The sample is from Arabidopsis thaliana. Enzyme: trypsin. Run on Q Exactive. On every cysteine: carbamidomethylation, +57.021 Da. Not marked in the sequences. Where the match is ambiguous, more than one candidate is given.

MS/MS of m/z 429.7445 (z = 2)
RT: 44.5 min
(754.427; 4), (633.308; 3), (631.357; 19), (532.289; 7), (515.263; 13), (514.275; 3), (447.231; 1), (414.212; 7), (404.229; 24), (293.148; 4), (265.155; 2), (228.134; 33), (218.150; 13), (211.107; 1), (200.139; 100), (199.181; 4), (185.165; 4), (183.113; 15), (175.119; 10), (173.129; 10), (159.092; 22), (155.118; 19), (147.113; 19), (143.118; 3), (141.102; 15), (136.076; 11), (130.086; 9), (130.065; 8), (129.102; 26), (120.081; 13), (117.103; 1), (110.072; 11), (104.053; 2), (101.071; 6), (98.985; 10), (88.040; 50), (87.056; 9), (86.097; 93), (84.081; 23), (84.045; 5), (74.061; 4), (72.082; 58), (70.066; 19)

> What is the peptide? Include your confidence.
NIVQWAK 0.99

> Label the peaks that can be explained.
200.14: a2 | 86.10: imm L/I | 72.08: imm V | 228.13: b2 | 129.10: y1-H2O | 404.23: y3 | 84.08: imm K-NH3 | 159.09: imm W | 147.11: y1 | 631.36: y5 | 218.15: y2 | 515.26: y4-NH3 | 87.06: a1 | 130.09: y1-NH3 | 414.21: int(VQW) | 532.29: y4 | 101.07: imm Q | 84.05: imm Q-NH3 | 514.28: y4-H2O | 211.11: b2-NH3

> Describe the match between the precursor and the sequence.
The m/z calculates to 429.7452, so the error is -1.7 ppm.

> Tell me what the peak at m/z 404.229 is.
You are looking at y3 at m/z 404.229, which corresponds to the last 3 residues (WAK), charge 1+.